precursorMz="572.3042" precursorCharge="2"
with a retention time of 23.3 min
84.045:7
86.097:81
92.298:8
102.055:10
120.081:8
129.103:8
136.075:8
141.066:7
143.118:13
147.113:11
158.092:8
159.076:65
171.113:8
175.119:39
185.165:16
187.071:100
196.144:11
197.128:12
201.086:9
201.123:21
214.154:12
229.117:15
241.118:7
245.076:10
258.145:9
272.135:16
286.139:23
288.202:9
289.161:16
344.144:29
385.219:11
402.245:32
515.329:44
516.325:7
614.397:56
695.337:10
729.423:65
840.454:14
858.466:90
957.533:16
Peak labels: 175.119 -> y1, 289.161 -> y2, 402.245 -> y3, 515.329 -> y4, 614.397 -> y5, 729.423 -> y6, 858.466 -> y7, 957.533 -> y8, 187.071 -> b2, 286.139 -> b3, 158.092 -> y1-NH3, 272.135 -> y2-NH3, 385.219 -> y3-NH3, 840.454 -> y7-H2O, 159.076 -> a2, 258.145 -> a3, 143.118 -> internal AV-CO, 171.113 -> internal AV, 201.123 -> internal VE-CO, 229.117 -> internal VE, 245.076 -> internal ED, 344.144 -> internal VED, 84.045 -> immonium E-H2O, 86.097 -> immonium L/I, 102.055 -> immonium E
Potential peptides:
  DAVEDVILNR	80%
  EGVEDVILNR	10%
The fragments do not clearly separate these candidates.

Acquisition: The protease here was trypsin. Method used for fragmentation: HCD.